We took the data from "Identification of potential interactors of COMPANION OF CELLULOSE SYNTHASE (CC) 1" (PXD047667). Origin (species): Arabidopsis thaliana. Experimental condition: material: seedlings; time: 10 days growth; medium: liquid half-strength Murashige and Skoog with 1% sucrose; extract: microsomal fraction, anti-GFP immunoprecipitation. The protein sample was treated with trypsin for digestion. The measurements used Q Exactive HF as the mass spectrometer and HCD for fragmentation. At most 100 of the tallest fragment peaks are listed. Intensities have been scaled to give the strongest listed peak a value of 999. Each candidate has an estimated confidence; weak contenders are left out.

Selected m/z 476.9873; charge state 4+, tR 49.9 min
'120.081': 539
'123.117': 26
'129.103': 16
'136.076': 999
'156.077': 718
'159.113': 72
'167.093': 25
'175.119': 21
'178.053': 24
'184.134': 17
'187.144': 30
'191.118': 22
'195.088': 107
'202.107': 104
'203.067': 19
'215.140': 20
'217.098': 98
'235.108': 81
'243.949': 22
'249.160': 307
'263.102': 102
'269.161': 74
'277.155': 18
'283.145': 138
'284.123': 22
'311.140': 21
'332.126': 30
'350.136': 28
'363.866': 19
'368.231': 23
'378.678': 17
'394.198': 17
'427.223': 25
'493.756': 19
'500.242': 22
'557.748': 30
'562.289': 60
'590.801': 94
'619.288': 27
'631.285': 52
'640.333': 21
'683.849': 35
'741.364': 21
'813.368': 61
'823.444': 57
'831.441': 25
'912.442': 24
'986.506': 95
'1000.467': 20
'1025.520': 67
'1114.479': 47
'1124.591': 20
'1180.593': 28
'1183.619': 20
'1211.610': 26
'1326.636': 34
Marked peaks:
| m/z | ion |
|---|---|
| 156.077 | y1 |
| 269.161 | y2 |
| 368.231 | y3 |
| 823.444 | y7 |
| 986.506 | y8 |
| 493.756 | y8 2+ |
| 562.289 | y9 2+ |
| 1180.593 | y10 |
| 590.801 | y10 2+ |
| 394.198 | y10 3+ |
| 640.333 | y11 2+ |
| 427.223 | y11 3+ |
| 683.849 | y12 2+ |
| 741.364 | y13 2+ |
| 277.155 | b2 |
| 249.160 | a2 |
| 167.093 | GH-CO internal |
| 195.088 | GH internal |
| 203.067 | DS internal |
| 235.108 | FD-CO internal |
| 263.102 | FD internal |
| 283.145 | YF-CO internal |
| 311.140 | YF internal |
| 332.126 | FDS-H2O internal |
| 350.136 | FDS internal |
| 120.081 | Imm-F |
| 136.076 | Imm-Y |
Peptide candidates:
* LYFDSVGHYSRPDVLH: high, 99%
Monoisotopic mass: 1903.9217 Da; Mass error: -0.8 ppm; Intensity explained: 79%; Observed mass: 1903.920 Da